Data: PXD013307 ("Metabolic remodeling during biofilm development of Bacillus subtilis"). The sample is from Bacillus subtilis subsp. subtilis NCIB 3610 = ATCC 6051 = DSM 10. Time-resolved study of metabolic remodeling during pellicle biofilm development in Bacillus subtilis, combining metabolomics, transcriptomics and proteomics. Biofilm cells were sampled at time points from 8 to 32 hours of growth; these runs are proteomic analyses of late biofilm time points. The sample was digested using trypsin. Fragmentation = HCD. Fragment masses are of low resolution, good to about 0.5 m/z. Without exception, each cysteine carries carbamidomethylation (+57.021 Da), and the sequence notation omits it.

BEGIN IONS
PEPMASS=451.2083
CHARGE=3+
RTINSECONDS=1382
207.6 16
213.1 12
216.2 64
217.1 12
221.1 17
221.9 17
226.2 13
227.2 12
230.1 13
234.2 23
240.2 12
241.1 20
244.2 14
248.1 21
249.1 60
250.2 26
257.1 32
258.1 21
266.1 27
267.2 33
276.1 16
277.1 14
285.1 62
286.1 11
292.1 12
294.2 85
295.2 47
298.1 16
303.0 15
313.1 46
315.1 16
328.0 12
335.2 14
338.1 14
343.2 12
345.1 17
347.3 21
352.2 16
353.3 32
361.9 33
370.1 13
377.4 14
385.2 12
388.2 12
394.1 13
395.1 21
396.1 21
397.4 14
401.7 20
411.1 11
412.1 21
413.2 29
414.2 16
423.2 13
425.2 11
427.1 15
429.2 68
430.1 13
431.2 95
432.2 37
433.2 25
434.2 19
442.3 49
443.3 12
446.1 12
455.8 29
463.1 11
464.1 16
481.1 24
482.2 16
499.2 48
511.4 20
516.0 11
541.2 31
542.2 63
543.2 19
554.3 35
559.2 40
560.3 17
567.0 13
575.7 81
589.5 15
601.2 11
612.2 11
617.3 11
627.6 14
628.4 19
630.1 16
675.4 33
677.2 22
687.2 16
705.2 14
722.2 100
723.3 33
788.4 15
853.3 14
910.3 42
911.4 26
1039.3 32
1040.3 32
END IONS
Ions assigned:
- 216.2: y(3)++
- 276.1: y(2)-H2O+
- 285.1: a(3)+
- 294.2: y(2)+
- 313.1: b(3)+
- 361.9: y(5)++
- 397.4: b(7)++
- 427.1: y(6)++
- 431.2: y(3)+
- 432.2: y(3)+ isotope
- 442.3: b(4)+
- 443.3: b(4)+ isotope
- 455.8: y(7)++
- 499.2: b(5)+
- 541.2: y(4)-H2O+
- 559.2: y(4)+
- 560.3: y(4)+ isotope
- 630.1: b(6)+
- 722.2: y(5)+
- 723.3: y(5)+ isotope
- 853.3: y(6)+
- 910.3: y(7)+
- 911.4: y(7)+ isotope
- 1039.3: y(8)+
Peptide candidates:
1. PSQEGMYQHFK | almost certain, 99%
Modified residues: none
Error: +0.3 ppm
Matched intensity: 38%
Backbone bonds with an ion: 7 of 10
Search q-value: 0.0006
Protein: 4-hydroxy-tetrahydrodipicolinate synthase (dapA, Q04796)
Organism: Bacillus subtilis
Order taken from the database: P1-Q3, F10-K11